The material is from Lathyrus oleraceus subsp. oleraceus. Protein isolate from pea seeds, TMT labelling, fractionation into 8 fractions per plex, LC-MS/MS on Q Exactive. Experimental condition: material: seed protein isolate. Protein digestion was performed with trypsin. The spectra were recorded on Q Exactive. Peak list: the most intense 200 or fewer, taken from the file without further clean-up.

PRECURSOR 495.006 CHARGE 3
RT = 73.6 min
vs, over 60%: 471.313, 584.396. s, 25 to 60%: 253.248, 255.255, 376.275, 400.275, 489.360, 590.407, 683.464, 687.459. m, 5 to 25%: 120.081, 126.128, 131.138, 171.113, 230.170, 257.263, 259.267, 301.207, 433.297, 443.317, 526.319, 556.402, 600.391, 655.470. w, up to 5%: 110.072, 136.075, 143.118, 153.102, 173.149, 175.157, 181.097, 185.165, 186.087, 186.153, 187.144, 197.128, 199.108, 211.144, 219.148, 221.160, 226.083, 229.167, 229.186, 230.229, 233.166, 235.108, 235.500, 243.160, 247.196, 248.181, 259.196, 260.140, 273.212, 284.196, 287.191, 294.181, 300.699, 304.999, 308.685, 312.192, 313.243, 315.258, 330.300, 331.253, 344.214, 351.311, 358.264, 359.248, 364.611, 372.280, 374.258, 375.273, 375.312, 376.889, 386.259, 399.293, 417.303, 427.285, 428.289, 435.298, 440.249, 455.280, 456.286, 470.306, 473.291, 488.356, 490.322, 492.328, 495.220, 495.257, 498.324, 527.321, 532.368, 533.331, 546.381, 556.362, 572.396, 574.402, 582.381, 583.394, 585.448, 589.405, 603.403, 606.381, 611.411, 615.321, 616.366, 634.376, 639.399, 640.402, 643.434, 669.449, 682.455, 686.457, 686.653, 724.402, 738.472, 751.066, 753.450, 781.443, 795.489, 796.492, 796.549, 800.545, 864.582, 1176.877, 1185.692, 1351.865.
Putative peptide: (tmt)-AVALVLPTLK(tmt)
Chance of being right: 99%
Elemental formula: C65[13C]8H129N13[15N]2O16 | Intensity explained: 71% | Backbone bonds with an ion: 9 of 9 | Observed mass: 1481.996 Da
Fragment ions:
y1 376.275
y2 489.360
y3 590.407
y4 687.459
y5 800.545
b1 301.207
b2 400.275
b3 471.313
b4 584.396
b5 683.464
b6 796.549
y1-H2O 358.264
y1-NH3 359.248
y3-H2O 572.396
y3-NH3 2+ 287.191
y4-H2O 669.449
y9-NH3 2+ 583.394
a1 273.212
a2 372.280
a3 443.317
a4 556.402
a5 655.470
int(VA-CO) 143.118
int(VA) 171.113
int(PT-H2O) 181.097
int(PT) 199.108
int(LP) 211.144
int(VAL) 284.196
int(LPT-H2O) 294.181
int(LPT) 312.192
cleaved tag 230.170
reporter 126.128
reporter 131.138
Another precursor seems to contribute: (tmt)-GVFTFVLNK(tmt) (3+, m/z 494.97): b2 386.259, y2 490.322, b3 533.331, y3 603.403, b4 634.376, b5 781.443